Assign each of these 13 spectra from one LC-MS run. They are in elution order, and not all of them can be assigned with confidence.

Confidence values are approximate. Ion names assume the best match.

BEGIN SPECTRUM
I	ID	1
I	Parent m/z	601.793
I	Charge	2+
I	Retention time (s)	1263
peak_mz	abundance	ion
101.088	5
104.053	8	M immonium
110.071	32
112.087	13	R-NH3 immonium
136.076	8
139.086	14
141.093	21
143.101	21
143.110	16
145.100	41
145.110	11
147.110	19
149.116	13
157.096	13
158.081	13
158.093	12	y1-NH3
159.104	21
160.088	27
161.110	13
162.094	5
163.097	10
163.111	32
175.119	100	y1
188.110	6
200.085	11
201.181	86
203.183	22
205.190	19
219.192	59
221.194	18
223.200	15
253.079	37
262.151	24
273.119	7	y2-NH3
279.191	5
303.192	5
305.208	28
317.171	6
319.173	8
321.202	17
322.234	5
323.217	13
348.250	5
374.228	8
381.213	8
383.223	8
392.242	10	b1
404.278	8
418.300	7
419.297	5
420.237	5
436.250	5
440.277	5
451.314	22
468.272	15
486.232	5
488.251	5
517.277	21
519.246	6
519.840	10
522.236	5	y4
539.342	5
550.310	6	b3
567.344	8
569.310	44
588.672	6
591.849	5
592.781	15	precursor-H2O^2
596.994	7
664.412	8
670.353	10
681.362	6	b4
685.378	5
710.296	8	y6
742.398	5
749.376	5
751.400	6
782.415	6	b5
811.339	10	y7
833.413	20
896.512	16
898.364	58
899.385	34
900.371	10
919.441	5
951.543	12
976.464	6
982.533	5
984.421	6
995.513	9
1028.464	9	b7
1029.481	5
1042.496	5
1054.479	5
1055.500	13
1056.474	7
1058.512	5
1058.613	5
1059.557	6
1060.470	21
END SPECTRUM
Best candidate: (itraq8)-STGMTMDR
Assignment confidence: 0.90

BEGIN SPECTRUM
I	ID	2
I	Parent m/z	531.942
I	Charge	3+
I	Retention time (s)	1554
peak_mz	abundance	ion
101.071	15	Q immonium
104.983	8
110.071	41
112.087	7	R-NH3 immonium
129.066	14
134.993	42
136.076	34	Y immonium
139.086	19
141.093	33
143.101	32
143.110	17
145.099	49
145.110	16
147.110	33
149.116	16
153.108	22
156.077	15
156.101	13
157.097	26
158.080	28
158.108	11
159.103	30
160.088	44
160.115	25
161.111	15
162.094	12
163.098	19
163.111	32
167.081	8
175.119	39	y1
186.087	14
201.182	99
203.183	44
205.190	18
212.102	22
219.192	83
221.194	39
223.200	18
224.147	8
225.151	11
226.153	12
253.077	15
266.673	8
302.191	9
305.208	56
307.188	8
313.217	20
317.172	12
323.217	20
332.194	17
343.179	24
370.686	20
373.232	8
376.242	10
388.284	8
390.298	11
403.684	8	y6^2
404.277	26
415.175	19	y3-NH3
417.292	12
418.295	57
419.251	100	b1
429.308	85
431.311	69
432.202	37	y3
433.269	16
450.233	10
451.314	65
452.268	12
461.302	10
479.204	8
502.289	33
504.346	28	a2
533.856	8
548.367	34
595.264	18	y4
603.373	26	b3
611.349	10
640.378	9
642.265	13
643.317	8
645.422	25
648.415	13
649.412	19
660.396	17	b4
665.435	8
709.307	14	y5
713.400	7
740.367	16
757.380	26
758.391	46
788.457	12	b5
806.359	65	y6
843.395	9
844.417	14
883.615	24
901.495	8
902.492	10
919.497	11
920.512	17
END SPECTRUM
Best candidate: (itraq8)-NLAGQPNYPC(cam)R
Assignment confidence: 0.99

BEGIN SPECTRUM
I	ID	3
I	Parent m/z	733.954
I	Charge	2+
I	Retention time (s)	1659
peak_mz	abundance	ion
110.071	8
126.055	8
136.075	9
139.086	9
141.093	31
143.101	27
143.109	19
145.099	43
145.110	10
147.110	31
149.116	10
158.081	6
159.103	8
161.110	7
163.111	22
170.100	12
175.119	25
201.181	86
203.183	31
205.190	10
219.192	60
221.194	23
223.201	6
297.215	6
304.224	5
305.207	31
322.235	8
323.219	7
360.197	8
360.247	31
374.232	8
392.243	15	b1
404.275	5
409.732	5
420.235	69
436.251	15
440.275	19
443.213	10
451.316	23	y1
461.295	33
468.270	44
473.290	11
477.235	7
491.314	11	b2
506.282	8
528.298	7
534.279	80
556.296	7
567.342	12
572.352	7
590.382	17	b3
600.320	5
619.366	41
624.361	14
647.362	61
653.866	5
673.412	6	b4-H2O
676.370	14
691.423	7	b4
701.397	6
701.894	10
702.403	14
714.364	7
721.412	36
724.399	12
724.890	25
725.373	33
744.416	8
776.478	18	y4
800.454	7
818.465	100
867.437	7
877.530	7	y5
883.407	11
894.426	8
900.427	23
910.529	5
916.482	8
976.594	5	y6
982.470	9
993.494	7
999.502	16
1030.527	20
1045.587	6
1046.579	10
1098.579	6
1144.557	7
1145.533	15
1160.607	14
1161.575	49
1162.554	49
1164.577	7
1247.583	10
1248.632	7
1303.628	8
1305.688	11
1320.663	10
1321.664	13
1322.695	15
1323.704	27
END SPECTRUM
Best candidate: (itraq8)-SVVTPVEK(itraq8)
Assignment confidence: 0.90

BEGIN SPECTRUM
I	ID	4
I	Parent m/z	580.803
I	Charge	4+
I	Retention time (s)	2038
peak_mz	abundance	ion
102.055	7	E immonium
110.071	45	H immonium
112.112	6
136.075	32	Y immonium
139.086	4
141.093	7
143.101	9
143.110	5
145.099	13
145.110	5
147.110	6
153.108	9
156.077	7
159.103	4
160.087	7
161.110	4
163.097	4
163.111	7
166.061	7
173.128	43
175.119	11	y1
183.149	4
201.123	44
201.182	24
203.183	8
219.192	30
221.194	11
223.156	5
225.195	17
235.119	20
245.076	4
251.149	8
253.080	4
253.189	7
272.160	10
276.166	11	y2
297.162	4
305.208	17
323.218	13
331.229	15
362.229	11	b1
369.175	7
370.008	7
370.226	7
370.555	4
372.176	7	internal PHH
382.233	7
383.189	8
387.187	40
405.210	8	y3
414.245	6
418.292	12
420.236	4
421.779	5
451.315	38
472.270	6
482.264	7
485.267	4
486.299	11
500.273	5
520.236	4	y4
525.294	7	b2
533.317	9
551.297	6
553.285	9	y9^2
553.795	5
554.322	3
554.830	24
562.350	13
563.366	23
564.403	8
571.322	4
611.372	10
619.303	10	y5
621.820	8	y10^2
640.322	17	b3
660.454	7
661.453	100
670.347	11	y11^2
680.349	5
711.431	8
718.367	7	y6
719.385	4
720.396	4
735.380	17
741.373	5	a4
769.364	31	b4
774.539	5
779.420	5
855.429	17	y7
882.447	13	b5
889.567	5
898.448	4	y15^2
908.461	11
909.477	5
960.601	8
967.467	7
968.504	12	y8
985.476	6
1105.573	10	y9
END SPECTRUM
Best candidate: (itraq8)-GYDELVPHHIHVVDETR
Assignment confidence: 0.99

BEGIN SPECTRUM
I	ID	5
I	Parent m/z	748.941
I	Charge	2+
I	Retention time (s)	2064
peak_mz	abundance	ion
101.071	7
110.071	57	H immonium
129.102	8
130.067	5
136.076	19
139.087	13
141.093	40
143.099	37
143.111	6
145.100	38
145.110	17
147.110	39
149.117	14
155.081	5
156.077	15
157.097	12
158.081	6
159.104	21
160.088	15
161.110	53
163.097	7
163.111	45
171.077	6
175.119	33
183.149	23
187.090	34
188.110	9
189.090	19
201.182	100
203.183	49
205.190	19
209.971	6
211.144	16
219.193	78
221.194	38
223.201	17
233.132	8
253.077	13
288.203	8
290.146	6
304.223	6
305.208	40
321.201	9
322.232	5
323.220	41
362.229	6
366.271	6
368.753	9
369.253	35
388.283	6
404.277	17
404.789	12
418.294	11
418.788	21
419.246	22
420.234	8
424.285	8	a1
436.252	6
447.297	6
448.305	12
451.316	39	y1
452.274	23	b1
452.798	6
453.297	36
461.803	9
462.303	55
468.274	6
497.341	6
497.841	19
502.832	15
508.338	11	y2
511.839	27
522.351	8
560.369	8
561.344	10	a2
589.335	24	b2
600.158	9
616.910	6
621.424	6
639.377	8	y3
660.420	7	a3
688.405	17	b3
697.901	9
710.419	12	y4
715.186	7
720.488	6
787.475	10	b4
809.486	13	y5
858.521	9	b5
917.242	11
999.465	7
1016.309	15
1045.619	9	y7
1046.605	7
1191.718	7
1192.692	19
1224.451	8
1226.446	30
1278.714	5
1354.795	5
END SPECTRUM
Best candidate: (itraq8)-FHVVAMGK(itraq8)
Assignment confidence: 0.90

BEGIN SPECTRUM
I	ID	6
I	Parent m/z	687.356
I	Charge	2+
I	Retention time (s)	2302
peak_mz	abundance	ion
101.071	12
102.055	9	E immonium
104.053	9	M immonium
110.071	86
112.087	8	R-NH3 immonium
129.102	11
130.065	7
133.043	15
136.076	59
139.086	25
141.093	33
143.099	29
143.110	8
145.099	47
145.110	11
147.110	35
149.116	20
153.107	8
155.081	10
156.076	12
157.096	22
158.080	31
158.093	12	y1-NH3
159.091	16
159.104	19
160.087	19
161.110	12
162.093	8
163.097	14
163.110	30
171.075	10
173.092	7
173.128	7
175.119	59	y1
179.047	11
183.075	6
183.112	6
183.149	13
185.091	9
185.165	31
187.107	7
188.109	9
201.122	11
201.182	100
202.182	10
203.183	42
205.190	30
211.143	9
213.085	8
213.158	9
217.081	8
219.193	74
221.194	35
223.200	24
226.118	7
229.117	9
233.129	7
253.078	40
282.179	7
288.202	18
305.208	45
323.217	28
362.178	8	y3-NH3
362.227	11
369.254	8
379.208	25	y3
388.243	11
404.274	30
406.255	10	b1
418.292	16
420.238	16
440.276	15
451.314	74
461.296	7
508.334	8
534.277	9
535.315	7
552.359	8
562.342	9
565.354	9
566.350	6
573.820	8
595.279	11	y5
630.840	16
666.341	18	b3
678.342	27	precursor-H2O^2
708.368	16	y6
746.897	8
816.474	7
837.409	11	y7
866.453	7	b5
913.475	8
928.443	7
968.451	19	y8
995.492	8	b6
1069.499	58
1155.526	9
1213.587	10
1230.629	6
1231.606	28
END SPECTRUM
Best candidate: (itraq8)-TMEISEFGR
Assignment confidence: 0.90

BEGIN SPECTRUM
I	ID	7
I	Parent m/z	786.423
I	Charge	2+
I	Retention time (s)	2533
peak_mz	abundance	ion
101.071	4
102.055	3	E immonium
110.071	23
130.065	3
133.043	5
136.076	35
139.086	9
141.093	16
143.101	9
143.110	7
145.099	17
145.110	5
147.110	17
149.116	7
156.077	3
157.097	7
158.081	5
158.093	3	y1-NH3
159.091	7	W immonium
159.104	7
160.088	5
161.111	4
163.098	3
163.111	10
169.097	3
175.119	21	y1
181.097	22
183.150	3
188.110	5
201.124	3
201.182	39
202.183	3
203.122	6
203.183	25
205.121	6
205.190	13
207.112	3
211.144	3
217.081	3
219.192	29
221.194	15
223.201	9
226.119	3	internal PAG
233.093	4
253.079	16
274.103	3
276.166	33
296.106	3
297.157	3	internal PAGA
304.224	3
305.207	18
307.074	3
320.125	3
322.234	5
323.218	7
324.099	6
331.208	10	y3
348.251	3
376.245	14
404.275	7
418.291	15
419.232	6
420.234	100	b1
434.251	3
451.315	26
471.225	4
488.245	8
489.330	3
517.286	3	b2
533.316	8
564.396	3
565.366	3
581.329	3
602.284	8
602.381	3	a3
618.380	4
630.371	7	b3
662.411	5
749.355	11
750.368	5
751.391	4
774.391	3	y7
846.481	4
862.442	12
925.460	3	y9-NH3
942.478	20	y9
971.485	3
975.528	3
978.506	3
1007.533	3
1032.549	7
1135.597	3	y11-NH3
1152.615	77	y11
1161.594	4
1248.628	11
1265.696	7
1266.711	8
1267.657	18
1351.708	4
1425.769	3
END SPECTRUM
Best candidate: (itraq8)-DPLPAGAWEGVR
Assignment confidence: 0.95

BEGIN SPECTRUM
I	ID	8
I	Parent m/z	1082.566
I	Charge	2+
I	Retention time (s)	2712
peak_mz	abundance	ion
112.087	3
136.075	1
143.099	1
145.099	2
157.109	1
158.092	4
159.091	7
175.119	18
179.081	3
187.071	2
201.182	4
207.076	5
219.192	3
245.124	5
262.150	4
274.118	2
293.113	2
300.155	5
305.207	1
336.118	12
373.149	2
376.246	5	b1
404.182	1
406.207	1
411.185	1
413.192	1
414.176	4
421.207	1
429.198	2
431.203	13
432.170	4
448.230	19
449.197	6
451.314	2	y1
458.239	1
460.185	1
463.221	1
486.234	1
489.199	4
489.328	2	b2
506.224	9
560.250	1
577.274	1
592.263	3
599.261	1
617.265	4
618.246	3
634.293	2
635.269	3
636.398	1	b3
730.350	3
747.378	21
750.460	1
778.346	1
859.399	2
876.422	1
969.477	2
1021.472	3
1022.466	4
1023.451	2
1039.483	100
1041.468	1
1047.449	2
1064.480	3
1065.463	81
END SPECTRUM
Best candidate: (itraq8)-ALFNVQDEEDFTK(itraq8)
Assignment confidence: 0.55
Lower-ranked matches: (itraq8)-SPSK(itraq8)DTTASSSSSASR (0.15)
Another sequence also explains some of the peaks.

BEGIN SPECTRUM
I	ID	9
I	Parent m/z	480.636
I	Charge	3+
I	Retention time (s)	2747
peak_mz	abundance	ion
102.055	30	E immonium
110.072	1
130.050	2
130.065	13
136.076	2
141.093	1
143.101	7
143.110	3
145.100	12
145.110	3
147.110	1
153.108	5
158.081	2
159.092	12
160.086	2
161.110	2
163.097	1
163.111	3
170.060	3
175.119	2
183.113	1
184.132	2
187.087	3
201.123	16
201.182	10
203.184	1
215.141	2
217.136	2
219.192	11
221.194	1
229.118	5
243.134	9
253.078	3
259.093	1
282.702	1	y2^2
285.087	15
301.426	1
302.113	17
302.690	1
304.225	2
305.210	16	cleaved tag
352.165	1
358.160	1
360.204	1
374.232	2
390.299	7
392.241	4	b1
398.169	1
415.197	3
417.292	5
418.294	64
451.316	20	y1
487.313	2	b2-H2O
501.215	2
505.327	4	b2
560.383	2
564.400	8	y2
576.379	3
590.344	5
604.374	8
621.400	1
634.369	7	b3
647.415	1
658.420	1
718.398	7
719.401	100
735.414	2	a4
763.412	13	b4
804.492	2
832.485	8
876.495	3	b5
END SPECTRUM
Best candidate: (itraq8)-SLEELLK(itraq8)
Assignment confidence: 0.90

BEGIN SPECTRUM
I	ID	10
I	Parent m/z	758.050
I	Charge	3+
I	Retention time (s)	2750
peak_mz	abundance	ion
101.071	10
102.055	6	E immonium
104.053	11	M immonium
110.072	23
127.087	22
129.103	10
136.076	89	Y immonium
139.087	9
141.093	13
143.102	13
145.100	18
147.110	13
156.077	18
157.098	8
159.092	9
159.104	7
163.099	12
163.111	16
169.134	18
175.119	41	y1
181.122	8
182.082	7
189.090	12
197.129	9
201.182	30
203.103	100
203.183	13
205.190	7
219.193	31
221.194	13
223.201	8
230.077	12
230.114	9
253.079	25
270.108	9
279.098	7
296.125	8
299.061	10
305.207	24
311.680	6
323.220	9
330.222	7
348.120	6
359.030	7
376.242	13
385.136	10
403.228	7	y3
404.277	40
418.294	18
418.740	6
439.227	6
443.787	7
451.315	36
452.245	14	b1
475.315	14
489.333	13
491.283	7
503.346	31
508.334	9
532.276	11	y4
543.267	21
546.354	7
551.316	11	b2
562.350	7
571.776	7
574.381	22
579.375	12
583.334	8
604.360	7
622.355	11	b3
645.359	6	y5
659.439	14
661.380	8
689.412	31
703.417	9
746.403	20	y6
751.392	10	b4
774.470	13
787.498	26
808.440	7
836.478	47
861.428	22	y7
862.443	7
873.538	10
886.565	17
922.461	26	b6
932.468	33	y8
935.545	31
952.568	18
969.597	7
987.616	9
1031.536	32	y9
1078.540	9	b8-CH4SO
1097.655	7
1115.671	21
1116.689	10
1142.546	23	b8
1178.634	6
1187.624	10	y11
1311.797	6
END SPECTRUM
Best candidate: (itraq8)-M(ox)VAEGNYGVVADTLEIDR
Assignment confidence: 0.99

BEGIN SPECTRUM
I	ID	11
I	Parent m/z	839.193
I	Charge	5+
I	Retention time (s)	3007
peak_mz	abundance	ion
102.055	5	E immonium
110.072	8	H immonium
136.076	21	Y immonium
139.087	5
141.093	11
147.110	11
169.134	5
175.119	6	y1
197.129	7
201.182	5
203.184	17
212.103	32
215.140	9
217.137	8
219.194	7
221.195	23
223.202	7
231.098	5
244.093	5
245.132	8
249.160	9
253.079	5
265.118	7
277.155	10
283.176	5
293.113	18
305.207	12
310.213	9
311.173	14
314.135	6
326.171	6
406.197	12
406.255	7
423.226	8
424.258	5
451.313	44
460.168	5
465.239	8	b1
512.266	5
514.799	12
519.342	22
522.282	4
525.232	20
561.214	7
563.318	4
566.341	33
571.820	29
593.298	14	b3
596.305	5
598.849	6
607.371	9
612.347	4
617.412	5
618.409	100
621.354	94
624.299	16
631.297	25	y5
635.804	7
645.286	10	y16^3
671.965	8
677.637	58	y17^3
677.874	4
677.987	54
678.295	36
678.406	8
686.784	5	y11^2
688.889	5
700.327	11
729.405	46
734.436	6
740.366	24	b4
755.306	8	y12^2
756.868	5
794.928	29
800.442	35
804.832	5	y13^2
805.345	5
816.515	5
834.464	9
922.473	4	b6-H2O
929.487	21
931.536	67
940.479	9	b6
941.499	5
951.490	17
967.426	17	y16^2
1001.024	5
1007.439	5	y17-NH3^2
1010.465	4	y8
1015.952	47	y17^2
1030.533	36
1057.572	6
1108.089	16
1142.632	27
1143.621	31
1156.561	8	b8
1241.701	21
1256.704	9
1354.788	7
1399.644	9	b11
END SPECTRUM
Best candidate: (itraq8)-C(cam)GAFVTTDGGELMLYELPPVEVHSC(cam)DQNHPC(cam)QAR
Assignment confidence: 0.90

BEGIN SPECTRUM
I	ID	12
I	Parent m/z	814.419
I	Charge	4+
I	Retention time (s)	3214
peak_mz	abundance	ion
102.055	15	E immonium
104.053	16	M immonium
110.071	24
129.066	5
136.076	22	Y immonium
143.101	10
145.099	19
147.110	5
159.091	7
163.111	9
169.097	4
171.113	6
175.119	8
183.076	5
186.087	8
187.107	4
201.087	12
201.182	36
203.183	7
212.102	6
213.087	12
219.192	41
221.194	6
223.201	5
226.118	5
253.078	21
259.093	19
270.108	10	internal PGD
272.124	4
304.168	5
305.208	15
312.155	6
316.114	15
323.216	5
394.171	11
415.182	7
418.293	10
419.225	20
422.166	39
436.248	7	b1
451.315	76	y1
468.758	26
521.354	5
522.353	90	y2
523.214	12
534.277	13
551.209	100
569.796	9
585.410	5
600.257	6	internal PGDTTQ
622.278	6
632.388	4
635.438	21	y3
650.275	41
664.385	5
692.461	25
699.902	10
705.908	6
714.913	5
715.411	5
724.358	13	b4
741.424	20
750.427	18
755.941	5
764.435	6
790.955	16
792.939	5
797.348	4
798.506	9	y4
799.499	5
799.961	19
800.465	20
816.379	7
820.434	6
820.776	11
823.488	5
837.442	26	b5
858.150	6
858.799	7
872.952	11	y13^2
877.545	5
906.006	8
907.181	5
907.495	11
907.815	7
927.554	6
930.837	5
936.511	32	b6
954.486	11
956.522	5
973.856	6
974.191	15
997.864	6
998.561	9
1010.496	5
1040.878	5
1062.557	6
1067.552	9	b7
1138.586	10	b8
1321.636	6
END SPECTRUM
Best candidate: (itraq8)-MSSNLVMAVSGEPGDTTQFAEYIAK(itraq8)
Assignment confidence: 0.99

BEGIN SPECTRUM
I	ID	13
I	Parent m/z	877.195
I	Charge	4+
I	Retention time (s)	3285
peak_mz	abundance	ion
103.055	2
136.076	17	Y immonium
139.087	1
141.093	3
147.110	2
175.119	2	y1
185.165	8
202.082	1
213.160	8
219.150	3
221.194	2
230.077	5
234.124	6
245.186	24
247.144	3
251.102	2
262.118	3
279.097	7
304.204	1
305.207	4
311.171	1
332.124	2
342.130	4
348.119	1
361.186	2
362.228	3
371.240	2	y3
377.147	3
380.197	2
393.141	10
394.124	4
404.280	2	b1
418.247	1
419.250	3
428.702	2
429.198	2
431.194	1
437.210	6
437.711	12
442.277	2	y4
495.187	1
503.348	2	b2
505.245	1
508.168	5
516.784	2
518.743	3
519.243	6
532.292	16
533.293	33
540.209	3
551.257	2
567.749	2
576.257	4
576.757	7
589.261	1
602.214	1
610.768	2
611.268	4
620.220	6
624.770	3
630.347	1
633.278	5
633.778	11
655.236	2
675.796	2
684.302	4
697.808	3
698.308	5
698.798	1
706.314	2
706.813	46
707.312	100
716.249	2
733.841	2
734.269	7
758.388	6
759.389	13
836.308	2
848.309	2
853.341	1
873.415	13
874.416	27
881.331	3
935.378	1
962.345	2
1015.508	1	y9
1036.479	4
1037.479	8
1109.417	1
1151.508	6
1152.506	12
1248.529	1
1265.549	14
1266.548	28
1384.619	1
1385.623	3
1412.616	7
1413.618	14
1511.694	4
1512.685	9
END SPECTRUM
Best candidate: (itraq8)-VVTDGANAEDLPVNYDLLDTATDDLEAPVR
Assignment confidence: 0.60

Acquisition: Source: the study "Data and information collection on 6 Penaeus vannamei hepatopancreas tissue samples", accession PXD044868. Taxon: Penaeus vannamei. Conditions of this sample: material: hepatopancreas; treatment: white spot syndrome virus infection; time: 12 h post infection. The proteins underwent trypsin digestion. Instrument used: Q Exactive HF.